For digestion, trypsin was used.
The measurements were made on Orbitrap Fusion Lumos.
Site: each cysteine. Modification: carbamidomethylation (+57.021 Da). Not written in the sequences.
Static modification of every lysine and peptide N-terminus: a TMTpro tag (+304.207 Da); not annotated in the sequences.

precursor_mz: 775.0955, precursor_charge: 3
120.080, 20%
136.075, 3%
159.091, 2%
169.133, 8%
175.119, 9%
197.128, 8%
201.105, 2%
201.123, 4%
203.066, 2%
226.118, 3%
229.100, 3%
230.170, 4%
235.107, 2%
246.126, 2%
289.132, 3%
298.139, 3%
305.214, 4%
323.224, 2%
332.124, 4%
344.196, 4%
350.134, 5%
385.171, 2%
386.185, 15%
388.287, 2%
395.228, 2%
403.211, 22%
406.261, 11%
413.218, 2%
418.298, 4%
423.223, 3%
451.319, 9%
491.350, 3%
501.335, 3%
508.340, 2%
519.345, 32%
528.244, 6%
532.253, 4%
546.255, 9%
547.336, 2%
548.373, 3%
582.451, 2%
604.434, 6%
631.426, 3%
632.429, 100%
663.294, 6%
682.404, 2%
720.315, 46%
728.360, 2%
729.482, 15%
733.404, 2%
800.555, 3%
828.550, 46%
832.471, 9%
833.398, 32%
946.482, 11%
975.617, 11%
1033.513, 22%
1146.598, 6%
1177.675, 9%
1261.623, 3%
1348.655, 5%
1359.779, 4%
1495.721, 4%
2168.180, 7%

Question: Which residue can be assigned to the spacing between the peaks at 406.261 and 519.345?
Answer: Gap 113.084: leucine or isoleucine (L/I), residue mass 113.084.

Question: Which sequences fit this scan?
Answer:
* TIIPVFSDLSILGMEPMR (almost certain, 99%)

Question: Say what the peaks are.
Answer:
| m/z | ion |
|---|---|
| 632.43 | b3 |
| 720.32 | y6 |
| 828.55 | b5 |
| 519.35 | b2 |
| 833.40 | y7 |
| 1033.51 | y9 |
| 403.21 | y3 |
| 120.08 | immonium F |
| 729.48 | b4 |
| 386.19 | y3-NH3 |
| 946.48 | y8 |
| 406.26 | b1 |
| 975.62 | b6 |
| 175.12 | y1 |
| 1177.68 | b8 |
| 546.26 | PVFSD internal |
| 169.13 | PV-CO internal |
| 197.13 | PV internal |
| 663.29 | y5 |
| 1146.60 | y10 |
| 604.43 | a3 |
| 350.13 | FSD internal |
| 1348.66 | y12 |
| 305.21 | intact tag |
| 332.12 | FSD-H2O internal |
| 532.25 | y4 |
| 1359.78 | b10-H2O |
| 344.20 | PVF internal |
| 201.12 | LS internal |
| 1495.72 | y13 |
| 1261.62 | y11 |
| 800.56 | a5 |
| 289.13 | y2-NH3 |
| 501.34 | b2-H2O |
| 491.35 | a2 |
| 229.10 | PM internal |
| 201.11 | PM-CO internal |
| 203.07 | SD internal |
| 235.11 | FS internal |

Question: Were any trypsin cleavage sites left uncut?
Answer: Zero.